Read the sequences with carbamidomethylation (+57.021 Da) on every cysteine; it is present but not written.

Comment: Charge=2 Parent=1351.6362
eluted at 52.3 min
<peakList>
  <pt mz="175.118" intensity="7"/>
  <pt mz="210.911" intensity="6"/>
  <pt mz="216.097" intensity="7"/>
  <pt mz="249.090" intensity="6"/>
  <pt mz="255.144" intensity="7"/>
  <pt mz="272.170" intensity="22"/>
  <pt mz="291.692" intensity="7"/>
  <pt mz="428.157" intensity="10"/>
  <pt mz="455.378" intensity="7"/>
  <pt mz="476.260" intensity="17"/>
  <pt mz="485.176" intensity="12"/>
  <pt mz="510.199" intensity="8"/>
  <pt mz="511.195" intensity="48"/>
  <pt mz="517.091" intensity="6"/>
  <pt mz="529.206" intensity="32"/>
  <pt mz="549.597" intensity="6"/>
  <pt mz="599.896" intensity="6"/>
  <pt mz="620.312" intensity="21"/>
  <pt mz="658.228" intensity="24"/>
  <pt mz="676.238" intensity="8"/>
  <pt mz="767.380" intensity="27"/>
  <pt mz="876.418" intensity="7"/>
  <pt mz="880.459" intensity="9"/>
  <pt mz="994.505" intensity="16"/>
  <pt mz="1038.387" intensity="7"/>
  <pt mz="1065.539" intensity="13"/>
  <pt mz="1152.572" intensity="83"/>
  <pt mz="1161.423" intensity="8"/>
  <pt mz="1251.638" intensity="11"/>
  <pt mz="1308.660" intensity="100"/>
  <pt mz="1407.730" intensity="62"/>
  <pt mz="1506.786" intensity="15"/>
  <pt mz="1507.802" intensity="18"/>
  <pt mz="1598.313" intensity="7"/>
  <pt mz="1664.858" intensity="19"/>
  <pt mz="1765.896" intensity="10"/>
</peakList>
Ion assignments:
- y1+ +R, 175.118
- y2+ +P, 272.170
- y4+ +GF, 476.260
- y6+ +GS, 620.312
- y7+ +F, 767.380
- y8+ +I, 880.459
- y9+ +N, 994.505
- y10+ +A, 1065.539
- y11+ +S, 1152.572
- y12+ +V, 1251.638
- y13+ +G, 1308.660
- y14+ +V, 1407.730
- y15+ +V, 1506.786
- y17+ +GT, 1664.858
- y18+ +T, 1765.896
- b4+, 428.157
- b5+ +T, 529.206
- b6+ +M[Oxidation], 676.238
- b9+ +FNT, 1038.387
- y2-NH3+, 255.144
- b5-H2O+, 511.195
- b6-H2O+, 658.228
- int(NT), 216.097
- int(TM[Oxidation]), 249.090
- int(TM[Oxidation]FN), 510.199
Assignment: CGIN[Ammonia-loss]TM[Oxidation]FNTGTVVGVSANIFGSGFPR (70%)

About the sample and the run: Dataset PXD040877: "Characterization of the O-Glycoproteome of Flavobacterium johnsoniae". The sample originates from Flavobacterium johnsoniae UW101. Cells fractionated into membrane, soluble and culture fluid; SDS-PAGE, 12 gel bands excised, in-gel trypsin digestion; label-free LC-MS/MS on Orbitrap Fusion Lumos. Sample details: strain: UW101; material: soluble fraction; extract: SDS-PAGE gel bands, trypsin digest. Protein cleavage by trypsin. Data acquired on Orbitrap Fusion Lumos.